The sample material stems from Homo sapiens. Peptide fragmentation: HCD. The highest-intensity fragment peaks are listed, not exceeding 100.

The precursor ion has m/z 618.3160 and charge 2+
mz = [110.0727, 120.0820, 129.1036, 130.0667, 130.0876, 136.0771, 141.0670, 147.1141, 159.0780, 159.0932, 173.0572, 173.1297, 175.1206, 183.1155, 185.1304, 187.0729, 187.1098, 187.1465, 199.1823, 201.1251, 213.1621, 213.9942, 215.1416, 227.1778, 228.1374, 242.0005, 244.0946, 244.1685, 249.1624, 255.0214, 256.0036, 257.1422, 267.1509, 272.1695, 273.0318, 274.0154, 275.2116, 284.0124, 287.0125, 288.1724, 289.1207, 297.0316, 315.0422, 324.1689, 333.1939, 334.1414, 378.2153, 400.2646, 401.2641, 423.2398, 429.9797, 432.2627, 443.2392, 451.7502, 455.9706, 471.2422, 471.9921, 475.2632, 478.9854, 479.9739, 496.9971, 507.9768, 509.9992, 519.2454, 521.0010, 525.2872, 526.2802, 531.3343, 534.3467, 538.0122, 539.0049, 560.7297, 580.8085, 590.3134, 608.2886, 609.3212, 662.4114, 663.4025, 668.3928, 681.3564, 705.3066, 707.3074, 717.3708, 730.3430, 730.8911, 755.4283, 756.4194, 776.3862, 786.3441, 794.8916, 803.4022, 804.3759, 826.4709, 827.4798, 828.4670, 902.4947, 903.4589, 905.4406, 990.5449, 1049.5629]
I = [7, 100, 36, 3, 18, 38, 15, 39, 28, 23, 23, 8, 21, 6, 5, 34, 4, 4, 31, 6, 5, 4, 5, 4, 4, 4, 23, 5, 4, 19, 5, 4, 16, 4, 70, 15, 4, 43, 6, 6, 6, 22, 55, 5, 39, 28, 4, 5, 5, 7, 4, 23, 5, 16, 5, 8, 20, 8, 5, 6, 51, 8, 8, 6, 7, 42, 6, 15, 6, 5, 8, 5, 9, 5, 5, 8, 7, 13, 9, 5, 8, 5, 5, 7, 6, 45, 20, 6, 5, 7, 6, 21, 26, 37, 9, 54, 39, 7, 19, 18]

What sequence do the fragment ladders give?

The precursor ion at m/z 618.3160 carries charge 2+, so its neutral mass is 1234.617 Da.

y ladder from the C-terminus, baseline water + proton = 19.018:
y1 147.1141: +128.0963 = K
y2 333.1939: +186.0798 = W
y3 432.2627: +99.0688 = V
y4 531.3343: +99.0716 = V
y5 668.3928: +137.0585 = H
y6 755.4283: +87.0355 = S
y7 902.4947: +147.0664 = F
y8 1049.5629: +147.0682 = F
Final y -> MH+: 186.06 = a gap (could be W, or A + D, or E + G, in either order)

Series: b; read from: N-terminus; start: a proton (1.007):
b ion 187.0729: +186.0656 = a gap (could be W, or A + D, or E + G, in either order)
b ion 334.1414: +147.0685 = F
b ion 705.3066: +371.1652 = a stretch that the mass alone does not identify
b ion 804.3759: +99.0693 = V
From the last b ion to the whole peptide (MH+, less water): 413.24 = a stretch that the mass alone does not identify

Reading, N- to C-terminus: [186.0656 Da]FFSHVVWK (unresolved stretches are given as masses).

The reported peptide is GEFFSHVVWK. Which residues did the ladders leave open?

- GE: calculated 186.064, observed 186.0656
Total: 1234.613 Da calculated, 1234.617 Da from the precursor.

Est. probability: 99%
Ion assignments:
120.08 → F immonium
902.49 → y7
755.43 → y6
525.29 → y8(2+)
333.19 → y2
147.11 → y1
129.10 → y1-H2O
187.07 → b2
334.14 → b3
159.08 → a2
432.26 → y3
159.09 → W immonium
804.38 → b7
1049.56 → y8
130.09 → y1-NH3
451.75 → y7(2+)
531.33 → y4
668.39 → y5
580.81 → y9-H2O(2+)
705.31 → b6
471.24 → int(FSHV)
609.32 → prec-H2O(2+)
110.07 → H immonium
423.24 → int(SHVV)
443.24 → y7-NH3(2+)
324.17 → int(SHV)
378.22 → y6(2+)